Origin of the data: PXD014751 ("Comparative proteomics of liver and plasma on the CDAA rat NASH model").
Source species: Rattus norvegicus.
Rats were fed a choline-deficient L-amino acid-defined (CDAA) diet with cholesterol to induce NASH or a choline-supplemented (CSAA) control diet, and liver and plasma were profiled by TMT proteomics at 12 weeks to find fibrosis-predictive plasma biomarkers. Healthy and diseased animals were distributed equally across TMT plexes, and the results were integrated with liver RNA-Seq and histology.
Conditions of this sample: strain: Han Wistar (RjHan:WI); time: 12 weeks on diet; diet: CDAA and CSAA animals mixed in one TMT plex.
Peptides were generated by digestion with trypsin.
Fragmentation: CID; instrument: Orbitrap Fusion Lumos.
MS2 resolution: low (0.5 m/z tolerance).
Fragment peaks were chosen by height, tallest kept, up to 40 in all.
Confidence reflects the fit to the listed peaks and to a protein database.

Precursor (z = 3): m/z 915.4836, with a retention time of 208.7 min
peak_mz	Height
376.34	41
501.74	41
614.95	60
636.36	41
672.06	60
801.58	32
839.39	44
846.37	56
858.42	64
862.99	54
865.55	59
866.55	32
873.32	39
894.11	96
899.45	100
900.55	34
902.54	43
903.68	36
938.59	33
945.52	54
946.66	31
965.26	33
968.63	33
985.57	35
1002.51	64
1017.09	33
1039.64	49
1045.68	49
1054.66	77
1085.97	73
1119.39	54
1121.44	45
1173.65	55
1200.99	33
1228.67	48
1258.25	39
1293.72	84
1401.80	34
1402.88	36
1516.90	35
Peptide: (tmt)-LYPWGVVEVENPEHNDFLK(tmt) isolated at M+1 (low); (tmt)-LYPWGVVEVEN(deam)PEHNDFLK(tmt) (low)
The 1 Da shift has two readings: isotope or deamidation.
Matched peaks, assuming the first:
- 376.34: y1
- 614.95: y8++
- 636.36: y3
- 672.06: y9++
- 846.37: b5
- 865.55: y5
- 866.55: y5 isotope
- 945.52: b6
- 946.66: b6 isotope
- 1002.51: y6
- 1054.66: b16++
- 1173.65: b8
- 1200.99: y18++
- 1228.67: y8
- 1401.80: b10
- 1402.88: b10 isotope